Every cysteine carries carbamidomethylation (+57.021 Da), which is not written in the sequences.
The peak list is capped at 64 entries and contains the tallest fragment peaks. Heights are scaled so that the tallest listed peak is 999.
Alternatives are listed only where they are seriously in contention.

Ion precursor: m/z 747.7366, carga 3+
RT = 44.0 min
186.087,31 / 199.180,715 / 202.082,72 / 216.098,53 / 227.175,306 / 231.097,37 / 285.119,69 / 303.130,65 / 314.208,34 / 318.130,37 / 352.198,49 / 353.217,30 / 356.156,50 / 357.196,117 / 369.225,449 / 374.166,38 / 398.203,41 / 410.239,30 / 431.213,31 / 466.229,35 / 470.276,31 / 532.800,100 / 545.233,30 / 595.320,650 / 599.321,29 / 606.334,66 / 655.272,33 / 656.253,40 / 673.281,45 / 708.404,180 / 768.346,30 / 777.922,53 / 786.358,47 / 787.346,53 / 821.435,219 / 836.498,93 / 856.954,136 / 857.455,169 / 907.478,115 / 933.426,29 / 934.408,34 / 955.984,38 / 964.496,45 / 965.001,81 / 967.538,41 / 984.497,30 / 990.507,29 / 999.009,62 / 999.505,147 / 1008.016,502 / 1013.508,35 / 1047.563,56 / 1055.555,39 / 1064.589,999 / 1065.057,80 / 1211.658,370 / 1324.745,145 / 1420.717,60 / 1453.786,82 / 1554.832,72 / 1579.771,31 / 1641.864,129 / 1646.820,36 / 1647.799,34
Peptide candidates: {"ILSNTASTELFPMKIPEPPR": 0.99}
Modified residues: none
Formula: C101H165N25O30S
Monoisotopic mass: 2240.1875 Da
Explained intensity: 89%
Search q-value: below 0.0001
Taxon: Chaetomium thermophilum
Observed mass: 2240.188 Da
Fragment annotation: 199.180 -> a2, 202.082 -> SN internal, 216.098 -> NT internal, 227.175 -> b2, 231.097 -> TE internal, 285.119 -> SNT-H2O internal, 303.130 -> SNT internal, 314.208 -> b3, 318.130 -> STE internal, 352.198 -> y3-NH3, 357.196 -> PMK internal, 369.225 -> y3, 374.166 -> SNTA internal, 410.239 -> b4-H2O, 431.213 -> STEL internal, 470.276 -> PMKI internal, 532.800 -> y9++, 595.320 -> y5, 606.334 -> y10++, 708.404 -> y6, 777.922 -> y13++, 821.435 -> y14++, 836.498 -> y7, 856.954 -> y15++, 857.455 -> y15++ isotope, 907.478 -> y16++, 955.984 -> y17-NH3++, 964.496 -> y17++, 965.001 -> y17++ isotope, 967.538 -> y8, 999.009 -> y18-H2O++, 999.505 -> y18-NH3++, 1008.016 -> y18++, 1013.508 -> b10-NH3, 1047.563 -> y9-NH3, 1055.555 -> y19-H2O++, 1064.589 -> y9, 1211.658 -> y10, 1324.745 -> y11, 1453.786 -> y12, 1554.832 -> y13, 1641.864 -> y14

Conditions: The biological source of the sample is Thermochaetoides thermophila. The sample: material: purified mitochondrial complex I. Protein cleavage by trypsin. Acquisition details: instrument Orbitrap Fusion Lumos, fragmentation HCD.